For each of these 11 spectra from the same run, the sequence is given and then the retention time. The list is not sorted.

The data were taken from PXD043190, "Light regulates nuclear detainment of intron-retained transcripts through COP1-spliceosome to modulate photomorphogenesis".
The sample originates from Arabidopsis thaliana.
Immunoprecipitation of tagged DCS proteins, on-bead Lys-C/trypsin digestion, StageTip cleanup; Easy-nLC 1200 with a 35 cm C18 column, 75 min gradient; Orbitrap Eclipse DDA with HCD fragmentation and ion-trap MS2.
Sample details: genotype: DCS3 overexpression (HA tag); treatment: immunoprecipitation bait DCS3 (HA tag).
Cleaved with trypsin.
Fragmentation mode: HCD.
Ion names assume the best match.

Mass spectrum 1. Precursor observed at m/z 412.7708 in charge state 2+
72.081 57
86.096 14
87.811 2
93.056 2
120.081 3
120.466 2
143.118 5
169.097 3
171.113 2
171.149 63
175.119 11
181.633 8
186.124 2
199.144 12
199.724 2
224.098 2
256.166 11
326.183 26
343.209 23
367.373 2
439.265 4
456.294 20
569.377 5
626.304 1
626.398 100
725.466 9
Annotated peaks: {"626.398": "y6", "171.149": "a2", "72.081": "Imm-V", "326.183": "y3-NH3", "343.209": "y3", "456.294": "y4", "86.096": "Imm-L/I", "199.144": "b2", "175.119": "y1", "256.166": "b3", "725.466": "y7", "569.377": "y5", "143.118": "int(GI-CO)", "439.265": "y4-NH3", "169.097": "int(PA)", "171.113": "int(GI)"}
Best match: VVGIIPAR, probability 0.99
Recorded at 46.5 min

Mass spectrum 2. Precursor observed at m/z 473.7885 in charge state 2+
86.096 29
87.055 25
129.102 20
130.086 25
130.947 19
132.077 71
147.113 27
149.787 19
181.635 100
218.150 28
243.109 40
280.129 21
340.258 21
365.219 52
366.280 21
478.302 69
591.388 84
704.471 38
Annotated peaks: {"591.388": "y5", "478.302": "y4", "365.219": "y3", "243.109": "b2", "704.471": "y6", "86.096": "Imm-L/I", "218.150": "y2", "147.113": "y1", "87.055": "a1", "130.086": "y1-NH3", "340.258": "int(LIL)", "129.102": "y1-H2O"}
Best match: NQLILFAK, probability 0.99
Recorded at 69.6 min

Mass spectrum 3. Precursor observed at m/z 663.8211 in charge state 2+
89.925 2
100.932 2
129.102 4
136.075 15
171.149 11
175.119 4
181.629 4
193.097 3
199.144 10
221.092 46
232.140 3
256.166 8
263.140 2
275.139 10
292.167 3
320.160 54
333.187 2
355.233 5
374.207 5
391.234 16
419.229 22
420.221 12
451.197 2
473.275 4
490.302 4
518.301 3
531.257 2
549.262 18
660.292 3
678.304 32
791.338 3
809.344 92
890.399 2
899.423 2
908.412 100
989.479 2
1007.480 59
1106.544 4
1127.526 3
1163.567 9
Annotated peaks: {"908.412": "y8", "809.344": "y7", "1007.480": "y9", "320.160": "b3", "221.092": "b2", "678.304": "y6", "419.229": "b4", "549.262": "y5", "391.234": "a4", "136.075": "Imm-Y", "420.221": "y4", "171.149": "int(VV-CO)", "199.144": "int(VV)", "1163.567": "y11", "256.166": "int(GVV)", "355.233": "int(GVVV)", "1106.544": "y10", "490.302": "a5", "175.119": "y1", "292.167": "a3", "660.292": "y6-H2O", "518.301": "b5", "193.097": "a2", "232.140": "y2", "791.338": "y7-H2O", "333.187": "y3", "531.257": "y5-H2O", "890.399": "y8-H2O", "989.479": "y9-H2O"}
Best match: YGVVVMEESTGR, probability 0.99
Recorded at 53.6 min

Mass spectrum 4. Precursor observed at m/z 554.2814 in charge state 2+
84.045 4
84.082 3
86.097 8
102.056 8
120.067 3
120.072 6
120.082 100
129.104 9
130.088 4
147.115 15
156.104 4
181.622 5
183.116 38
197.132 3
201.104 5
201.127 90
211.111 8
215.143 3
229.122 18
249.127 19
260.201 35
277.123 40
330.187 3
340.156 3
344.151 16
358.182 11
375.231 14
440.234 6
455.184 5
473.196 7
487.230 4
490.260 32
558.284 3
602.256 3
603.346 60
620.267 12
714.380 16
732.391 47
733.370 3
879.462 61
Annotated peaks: {"120.082": "Imm-F", "201.127": "a2", "879.462": "y7", "603.346": "y5", "732.391": "y6", "277.123": "int(FE)", "260.201": "y2", "490.260": "y4", "249.127": "int(FE-CO)", "229.122": "b2", "714.380": "y6-H2O", "344.151": "int(IDD)", "147.115": "y1", "375.231": "y3", "358.182": "b3-H2O", "129.104": "y1-H2O", "102.056": "a1", "211.111": "b2-H2O", "86.097": "Imm-L/I", "473.196": "int(EIDD)", "440.234": "y7++", "84.045": "Imm-E-H2O", "130.088": "y1-NH3", "487.230": "b4-H2O", "84.082": "Imm-K-NH3"}
Best match: EVFEIDDLK, probability 0.99
Recorded at 77.1 min

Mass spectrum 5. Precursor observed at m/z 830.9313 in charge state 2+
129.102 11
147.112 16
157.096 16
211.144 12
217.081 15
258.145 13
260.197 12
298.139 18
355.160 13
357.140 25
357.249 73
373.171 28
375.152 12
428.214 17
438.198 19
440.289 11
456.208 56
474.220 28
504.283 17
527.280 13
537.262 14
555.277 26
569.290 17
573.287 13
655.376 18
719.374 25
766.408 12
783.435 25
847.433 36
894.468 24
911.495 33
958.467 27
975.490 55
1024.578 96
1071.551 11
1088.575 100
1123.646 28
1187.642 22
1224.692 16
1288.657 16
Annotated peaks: {"1088.575": "y9", "1024.578": "y9-CH4SO", "357.249": "y3", "456.208": "b5-H2O", "975.490": "y8", "847.433": "y7", "911.495": "y8-CH4SO", "373.171": "b4", "474.220": "b5", "1123.646": "y10-CH4SO", "958.467": "y8-NH3", "555.277": "b6-H2O", "719.374": "y6", "783.435": "y7-CH4SO", "1187.642": "y10", "655.376": "y6-CH4SO", "504.283": "y4", "1224.692": "y11-CH4SO", "147.112": "y1", "157.096": "b2", "217.081": "int(TD)", "355.160": "b4-H2O", "258.145": "b3", "573.287": "b6", "375.152": "int(GTDT)", "260.197": "y2", "211.144": "int(PL)", "129.102": "a2", "1071.551": "y9-NH3", "440.289": "y4-CH4SO"}
Best match: VGTDTVLQQNTM[Oxidation]PLK, probability 0.99
Recorded at 56.4 min

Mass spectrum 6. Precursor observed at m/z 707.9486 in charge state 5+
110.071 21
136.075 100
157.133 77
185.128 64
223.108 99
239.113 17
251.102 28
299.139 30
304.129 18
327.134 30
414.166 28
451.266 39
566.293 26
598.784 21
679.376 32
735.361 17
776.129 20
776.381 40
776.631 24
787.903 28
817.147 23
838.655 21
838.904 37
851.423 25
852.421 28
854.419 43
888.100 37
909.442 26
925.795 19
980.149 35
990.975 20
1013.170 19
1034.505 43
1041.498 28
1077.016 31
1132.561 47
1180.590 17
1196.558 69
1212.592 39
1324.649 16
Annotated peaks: {"136.075": "Imm-Y", "223.108": "int(SY-CO)", "157.133": "a2", "1196.558": "y10", "185.128": "b2", "1132.561": "y10-CH4SO", "1034.505": "y26+++", "854.419": "y22+++", "1212.592": "y21++", "451.266": "y3", "888.100": "y23+++", "980.149": "y25+++", "679.376": "y5", "1077.016": "y18++", "327.134": "int(YY)", "299.139": "int(YY-CO)", "414.166": "int(SYY)", "251.102": "int(SY)", "787.903": "y13++", "852.421": "y14++", "1041.498": "y17++", "566.293": "y4", "909.442": "y15++", "851.423": "y7", "110.071": "Imm-H", "598.784": "y10++", "990.975": "y16++", "925.795": "y24+++", "239.113": "int(TH)", "1180.590": "y21-CH4SO++", "1324.649": "y11"}
Best match: IASYYYITHGTIATYNEHLKPTM[Oxidation]GDIDLYR, probability 0.99
Recorded at 90.2 min

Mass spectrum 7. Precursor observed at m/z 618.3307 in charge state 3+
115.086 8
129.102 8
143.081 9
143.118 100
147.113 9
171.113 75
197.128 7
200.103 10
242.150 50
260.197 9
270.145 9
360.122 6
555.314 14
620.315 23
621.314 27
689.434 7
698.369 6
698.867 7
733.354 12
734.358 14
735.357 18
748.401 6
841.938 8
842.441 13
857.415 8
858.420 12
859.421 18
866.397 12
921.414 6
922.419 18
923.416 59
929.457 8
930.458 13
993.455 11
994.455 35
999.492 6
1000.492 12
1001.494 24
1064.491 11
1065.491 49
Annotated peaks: {"143.118": "a2", "171.113": "b2", "621.314": "b6", "735.357": "b7", "842.441": "y15++ 13C", "733.354": "b14++", "147.113": "y1", "841.938": "y15++", "129.102": "y1-H2O", "689.434": "y6", "698.867": "y12++ 13C", "698.369": "y12++", "921.414": "b9"}
Best match: AVSTVYNGEDKPGFLKK, probability 0.99
Recorded at 45.7 min

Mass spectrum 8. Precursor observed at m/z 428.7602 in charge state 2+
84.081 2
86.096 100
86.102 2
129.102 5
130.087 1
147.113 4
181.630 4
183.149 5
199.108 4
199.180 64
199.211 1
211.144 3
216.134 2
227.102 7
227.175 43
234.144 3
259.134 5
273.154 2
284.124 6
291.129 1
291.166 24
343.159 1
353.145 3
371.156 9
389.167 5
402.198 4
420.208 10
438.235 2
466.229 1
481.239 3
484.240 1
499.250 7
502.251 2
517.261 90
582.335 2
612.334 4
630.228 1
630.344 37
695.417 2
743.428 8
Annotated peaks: {"86.096": "Imm-L/I", "517.261": "y5", "199.180": "a2", "227.175": "b2", "630.344": "y6", "291.166": "y3", "420.208": "y4", "371.156": "int(PEGS)", "743.428": "y7", "499.250": "y5-H2O", "227.102": "int(PE)", "284.124": "int(PEG)", "183.149": "int(IP-CO)", "259.134": "y5++", "129.102": "y1-H2O", "612.334": "y6-H2O", "402.198": "y4-H2O", "199.108": "int(PE-CO)", "147.113": "y1", "211.144": "int(IP)", "234.144": "y2", "84.081": "Imm-K-NH3", "273.154": "y3-H2O", "216.134": "y2-H2O", "130.087": "y1-NH3"}
Best match: ILIPEGSK, probability 0.99
Recorded at 38.6 min

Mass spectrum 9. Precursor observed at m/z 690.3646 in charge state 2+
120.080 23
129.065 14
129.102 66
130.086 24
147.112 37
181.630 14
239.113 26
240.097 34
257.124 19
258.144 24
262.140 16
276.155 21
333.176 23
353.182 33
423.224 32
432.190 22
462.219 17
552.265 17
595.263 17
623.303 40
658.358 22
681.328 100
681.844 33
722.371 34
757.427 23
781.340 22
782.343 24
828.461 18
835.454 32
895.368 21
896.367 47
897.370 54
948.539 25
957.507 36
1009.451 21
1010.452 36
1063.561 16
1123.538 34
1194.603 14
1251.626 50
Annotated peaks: {"129.102": "y1-H2O", "1251.626": "y11", "623.303": "y5", "147.112": "y1", "957.507": "b9", "722.371": "y6", "835.454": "y7", "423.224": "y3", "948.539": "y8", "130.086": "y1-NH3", "258.144": "y2-H2O", "757.427": "b7", "120.080": "Imm-F", "432.190": "b4", "658.358": "b6", "276.155": "y2", "828.461": "b8", "552.265": "y4", "1063.561": "y9", "1194.603": "y10"}
Best match: KGMDLLVAEFEK, probability 0.99
Recorded at 86.1 min

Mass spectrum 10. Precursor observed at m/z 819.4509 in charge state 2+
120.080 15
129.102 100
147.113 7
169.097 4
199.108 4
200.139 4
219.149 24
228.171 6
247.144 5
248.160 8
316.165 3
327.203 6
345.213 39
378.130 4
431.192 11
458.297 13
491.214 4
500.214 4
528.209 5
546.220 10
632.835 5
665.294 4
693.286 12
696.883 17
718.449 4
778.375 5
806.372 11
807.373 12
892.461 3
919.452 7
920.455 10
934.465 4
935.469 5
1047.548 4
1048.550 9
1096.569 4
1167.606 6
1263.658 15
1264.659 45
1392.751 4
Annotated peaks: {"129.102": "y1-H2O", "345.213": "y3", "219.149": "a2", "120.080": "Imm-F", "1263.658": "y11", "458.297": "y4", "693.286": "int(PAFDDF)", "431.192": "int(PAFD)", "546.220": "int(PAFDD)", "920.455": "b8", "248.160": "y2", "147.113": "y1", "327.203": "y3-H2O", "247.144": "b2", "491.214": "int(DDFI)", "718.449": "y6", "378.130": "int(FDD)", "316.165": "int(PAF)", "892.461": "a8"}
Best match: FVKPAFDDFILPTK, probability 0.99
Recorded at 94.9 min

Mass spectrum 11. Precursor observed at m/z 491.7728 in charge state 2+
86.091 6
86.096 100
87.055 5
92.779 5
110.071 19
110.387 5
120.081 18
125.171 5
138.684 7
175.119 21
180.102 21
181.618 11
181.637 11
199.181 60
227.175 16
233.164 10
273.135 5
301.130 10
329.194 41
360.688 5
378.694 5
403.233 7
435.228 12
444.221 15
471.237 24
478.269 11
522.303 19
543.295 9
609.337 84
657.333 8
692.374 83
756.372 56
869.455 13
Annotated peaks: {"86.096": "Imm-L/I", "609.337": "y5", "692.374": "y6-CH4SO", "199.181": "a2", "756.372": "y6", "175.119": "y1", "522.303": "y4", "120.081": "Imm-F", "227.175": "b2", "869.455": "y7", "435.228": "y7++", "403.233": "y7-CH4SO++", "378.694": "y6++"}
Best match: LLM[Oxidation]SSFIR, probability 0.98
Looks chimeric with: HYLGPFTNVDGPR (3+), giving b2 301.130, y3 329.194, y4 444.221, b4 471.237, y6 657.333
Recorded at 58.4 min